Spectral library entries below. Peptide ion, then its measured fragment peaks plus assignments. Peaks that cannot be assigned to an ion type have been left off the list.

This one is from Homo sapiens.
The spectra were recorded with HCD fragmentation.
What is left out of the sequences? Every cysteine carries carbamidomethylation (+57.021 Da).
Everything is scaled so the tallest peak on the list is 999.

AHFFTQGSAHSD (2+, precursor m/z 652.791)
<p m="110.0723" h="411"/> <H immonium>
<p m="120.0818" h="31"/> <F immonium>
<p m="181.1095" h="200"/> <a2>
<p m="209.1046" h="999"/> <b2>
<p m="221.0790" h="17"/> <y2>
<p m="225.0998" h="62"/> <internal HS>
<p m="257.1403" h="33"/> <internal HF-CO>
<p m="285.1364" h="64"/> <internal HF>
<p m="296.1376" h="22"/> <internal SAH>
<p m="338.1630" h="121"/> <b3-H2O>
<p m="340.1273" h="141"/> <y3-H2O>
<p m="353.1588" h="35"/> <internal GSAH>
<p m="356.1738" h="389"/> <b3>
<p m="358.1376" h="175"/> <y3>
<p m="411.1653" h="21"/> <y4-H2O>
<p m="429.1750" h="35"/> <y4>
<p m="503.2411" h="23"/> <b4>
<p m="516.2115" h="26"/> <y5>
<p m="555.2207" h="35"/> <y6-H2O>
<p m="573.2298" h="94"/> <y6>
<p m="617.2719" h="21"/> <y11²⁺>
<p m="683.2794" h="18"/> <y7-H2O>
<p m="684.2588" h="57"/> <y7-NH3>
<p m="784.3299" h="40"/> <y8-H2O>
<p m="802.3378" h="62"/> <y8>
<p m="858.3934" h="54"/> <b8-H2O>
<p m="876.4073" h="71"/> <b8>
<p m="929.4313" h="44"/> <b9-H2O>
<p m="931.4022" h="48"/> <y9-H2O>
<p m="947.4487" h="23"/> <b9>
<p m="949.4056" h="110"/> <y9>
<p m="1078.4620" h="71"/> <y10-H2O>
<p m="1096.4756" h="148"/> <y10>
ID confidence: very strong